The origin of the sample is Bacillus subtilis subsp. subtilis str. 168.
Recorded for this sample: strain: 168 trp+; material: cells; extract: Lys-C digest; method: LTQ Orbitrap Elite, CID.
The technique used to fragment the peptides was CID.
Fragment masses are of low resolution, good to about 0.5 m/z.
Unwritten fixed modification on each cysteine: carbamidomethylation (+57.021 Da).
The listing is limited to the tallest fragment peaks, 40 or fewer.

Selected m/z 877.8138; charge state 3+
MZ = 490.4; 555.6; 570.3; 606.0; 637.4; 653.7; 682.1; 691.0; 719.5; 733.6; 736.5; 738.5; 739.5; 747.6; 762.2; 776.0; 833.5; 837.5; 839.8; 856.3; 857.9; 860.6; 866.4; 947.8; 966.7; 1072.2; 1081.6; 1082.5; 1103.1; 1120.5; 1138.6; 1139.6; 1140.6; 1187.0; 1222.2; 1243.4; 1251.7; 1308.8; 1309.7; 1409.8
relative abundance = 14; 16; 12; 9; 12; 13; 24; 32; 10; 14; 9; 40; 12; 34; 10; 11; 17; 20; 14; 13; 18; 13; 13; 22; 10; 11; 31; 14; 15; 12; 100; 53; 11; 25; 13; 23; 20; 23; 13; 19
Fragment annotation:
m/z 1138.6: y10
m/z 1139.6: y10 13C
m/z 738.5: y6
m/z 747.6: b13^2
m/z 691.0: b12^2
m/z 1081.6: y9
m/z 1187.0: b21^2
m/z 682.1: b12-H2O^2
m/z 1243.4: b22^2
m/z 1308.8: y12
m/z 947.8: b17^2
m/z 1251.7: y11
m/z 837.5: y7
m/z 1409.8: y13
m/z 833.5: b15^2
m/z 555.6: b9^2
m/z 1082.5: y9 13C
m/z 490.4: y4
m/z 1309.7: y12 13C
m/z 739.5: y6 13C
m/z 637.4: y5
m/z 570.3: b4
m/z 1120.5: y10-H2O
m/z 776.0: b14^2
m/z 762.2: y14^2
m/z 966.7: y8
ID: (carb)-KREIPIISELTGLGDEVTFTEIK
Conf.: 75%
Also possible: K(carb)REIPIISELTGLGDEVTFTEIK (5%); something else (20%)
Organism: Bacillus subtilis
Neutral mass: 2630.420 Da